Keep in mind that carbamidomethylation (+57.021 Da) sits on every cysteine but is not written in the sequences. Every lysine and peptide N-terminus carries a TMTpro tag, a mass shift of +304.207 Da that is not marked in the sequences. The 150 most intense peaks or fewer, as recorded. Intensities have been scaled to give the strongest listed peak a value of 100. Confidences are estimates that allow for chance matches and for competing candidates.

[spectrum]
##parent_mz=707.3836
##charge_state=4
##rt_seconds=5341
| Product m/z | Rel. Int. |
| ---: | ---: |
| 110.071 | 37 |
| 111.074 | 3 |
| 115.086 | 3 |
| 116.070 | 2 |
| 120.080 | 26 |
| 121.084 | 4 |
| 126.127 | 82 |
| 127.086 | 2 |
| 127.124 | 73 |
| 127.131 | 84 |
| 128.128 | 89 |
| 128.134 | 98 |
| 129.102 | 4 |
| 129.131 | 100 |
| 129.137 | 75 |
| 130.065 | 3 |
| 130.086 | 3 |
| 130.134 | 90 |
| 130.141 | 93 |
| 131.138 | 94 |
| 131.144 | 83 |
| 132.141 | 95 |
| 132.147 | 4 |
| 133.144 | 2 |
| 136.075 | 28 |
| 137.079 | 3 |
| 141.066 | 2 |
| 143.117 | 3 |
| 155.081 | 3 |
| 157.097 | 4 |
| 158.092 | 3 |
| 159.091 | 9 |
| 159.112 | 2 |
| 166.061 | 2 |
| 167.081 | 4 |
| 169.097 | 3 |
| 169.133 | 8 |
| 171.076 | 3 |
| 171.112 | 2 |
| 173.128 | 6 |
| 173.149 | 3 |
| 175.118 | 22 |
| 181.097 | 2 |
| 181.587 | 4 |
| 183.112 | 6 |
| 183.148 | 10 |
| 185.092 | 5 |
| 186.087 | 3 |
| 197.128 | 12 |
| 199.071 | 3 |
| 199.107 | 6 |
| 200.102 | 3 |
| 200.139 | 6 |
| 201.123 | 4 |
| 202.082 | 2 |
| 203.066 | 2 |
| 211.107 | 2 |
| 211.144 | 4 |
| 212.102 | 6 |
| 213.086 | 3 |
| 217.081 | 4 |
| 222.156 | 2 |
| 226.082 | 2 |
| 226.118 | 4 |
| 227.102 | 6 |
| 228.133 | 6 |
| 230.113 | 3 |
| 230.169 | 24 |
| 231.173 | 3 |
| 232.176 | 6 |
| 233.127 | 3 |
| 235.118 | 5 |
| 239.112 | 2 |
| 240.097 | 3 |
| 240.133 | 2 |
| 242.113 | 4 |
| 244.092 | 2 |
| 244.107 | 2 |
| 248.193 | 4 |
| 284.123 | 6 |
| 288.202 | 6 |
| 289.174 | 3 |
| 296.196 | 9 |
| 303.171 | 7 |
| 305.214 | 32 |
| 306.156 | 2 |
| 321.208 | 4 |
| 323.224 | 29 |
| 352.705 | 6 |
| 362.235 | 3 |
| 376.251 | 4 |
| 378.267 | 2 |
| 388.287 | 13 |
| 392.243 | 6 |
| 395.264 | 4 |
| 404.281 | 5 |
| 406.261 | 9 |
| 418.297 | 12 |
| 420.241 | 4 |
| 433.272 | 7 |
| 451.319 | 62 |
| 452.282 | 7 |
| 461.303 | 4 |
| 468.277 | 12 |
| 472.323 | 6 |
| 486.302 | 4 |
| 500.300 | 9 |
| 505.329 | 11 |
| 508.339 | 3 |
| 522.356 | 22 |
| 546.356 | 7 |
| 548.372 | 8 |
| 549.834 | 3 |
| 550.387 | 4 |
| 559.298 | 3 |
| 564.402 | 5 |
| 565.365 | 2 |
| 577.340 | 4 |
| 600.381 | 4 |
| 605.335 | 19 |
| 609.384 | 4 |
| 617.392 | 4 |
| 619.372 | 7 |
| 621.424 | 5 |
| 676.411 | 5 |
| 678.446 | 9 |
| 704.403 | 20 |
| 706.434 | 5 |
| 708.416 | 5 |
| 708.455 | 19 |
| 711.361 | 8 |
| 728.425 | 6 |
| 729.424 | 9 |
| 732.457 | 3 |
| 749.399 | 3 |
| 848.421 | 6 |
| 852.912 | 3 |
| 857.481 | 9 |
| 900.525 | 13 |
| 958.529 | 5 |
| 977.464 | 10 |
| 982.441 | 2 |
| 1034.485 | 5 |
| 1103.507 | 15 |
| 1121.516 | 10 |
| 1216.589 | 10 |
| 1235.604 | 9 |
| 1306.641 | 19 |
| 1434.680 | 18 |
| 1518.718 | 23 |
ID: YENHEGSLAETVSISNLGVAK (confident)
Elemental formula: C111[13C]14H202N28[15N]4O41 | Matched intensity: 66% | Bond coverage: 11 of 20 | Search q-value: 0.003 | Organism: Mus musculus | Residues the ladder does not order: E2-N3, L8-E10, T11-L17
Labelled peaks: y1 (451.319); y2 (522.356); y3 (621.424); y4 (678.446); b1 (468.277); b3 (711.361); b4 (848.421); b5 (977.464); b6 (1034.485); b7 (1121.516); b10 (1434.680); y2-NH3 (505.329); b7-H2O (1103.507); b8-H2O (1216.589); b13-NH3^2 (852.912); internal-GVA (228.133); imm. H (110.071); imm. Y (136.075); intact tag (305.214); reporter (126.127); reporter (127.124); reporter (127.131); reporter (128.128); reporter (128.134); reporter (129.131); reporter (129.137); reporter (130.134); reporter (130.141); reporter (131.138); reporter (131.144); reporter (132.141); reporter (132.147); reporter (133.144); imm. H 13C (111.074); imm. Y 13C (137.079)

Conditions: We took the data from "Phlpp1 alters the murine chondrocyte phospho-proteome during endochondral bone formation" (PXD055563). The sample is from Mus musculus. Sample details: material: chondrocytes; extract: total protein (unenriched); fraction: 03. The digest was prepared with trypsin. The mass spectrometer was Orbitrap Fusion Lumos.